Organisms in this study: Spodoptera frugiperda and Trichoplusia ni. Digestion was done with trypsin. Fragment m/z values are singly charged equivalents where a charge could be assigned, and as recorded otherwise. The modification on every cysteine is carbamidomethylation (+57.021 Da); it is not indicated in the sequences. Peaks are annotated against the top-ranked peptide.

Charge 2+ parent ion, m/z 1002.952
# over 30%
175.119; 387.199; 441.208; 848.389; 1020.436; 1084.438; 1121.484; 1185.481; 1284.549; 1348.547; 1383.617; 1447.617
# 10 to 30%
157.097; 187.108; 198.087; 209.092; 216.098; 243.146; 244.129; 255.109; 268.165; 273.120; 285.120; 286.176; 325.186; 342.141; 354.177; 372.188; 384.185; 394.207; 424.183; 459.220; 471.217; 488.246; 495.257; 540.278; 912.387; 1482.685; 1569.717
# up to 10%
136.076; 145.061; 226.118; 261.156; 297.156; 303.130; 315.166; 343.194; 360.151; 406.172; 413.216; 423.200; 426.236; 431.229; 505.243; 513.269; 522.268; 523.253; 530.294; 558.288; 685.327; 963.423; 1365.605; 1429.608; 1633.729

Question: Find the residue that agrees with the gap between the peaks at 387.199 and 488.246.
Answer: Taking the difference yields 101.047, in agreement with threonine (T), residue mass 101.048.

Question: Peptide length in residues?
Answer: 18 residues in total.

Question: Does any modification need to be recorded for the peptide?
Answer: Yes. Mods: oxidation on M14.

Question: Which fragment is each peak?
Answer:
175.119 y1
387.199 y3
488.246 y4
912.387 y7
1084.438 y9
1185.481 y10
1348.547 y11
1447.617 y12
1633.729 y14
157.097 b2
244.129 b3
372.188 b4
459.220 b5
558.288 b6
273.120 y2-NH3
471.217 y4-NH3
685.327 y6-CH4SO
848.389 y7-CH4SO
963.423 y8-CH4SO
1020.436 y9-CH4SO
1121.484 y10-CH4SO
1284.549 y11-CH4SO
1383.617 y12-CH4SO
1429.608 y12-H2O
1482.685 y13-CH4SO
1569.717 y14-CH4SO
226.118 b3-H2O
354.177 b4-H2O
441.208 b5-H2O
540.278 b6-H2O
530.294 a6
145.061 internal GS
187.108 internal SV
198.087 internal SQ-H2O
216.098 internal SQ
268.165 internal SVV-H2O
285.120 internal SQS-H2O
286.176 internal SVV
297.156 internal QSV-H2O
303.130 internal SQS
315.166 internal QSV
360.151 internal GSQS
136.076 immonium Y

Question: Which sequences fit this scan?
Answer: VGSQSVVYTGDYNM(ox)TPDR 99%

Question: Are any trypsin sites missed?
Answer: No.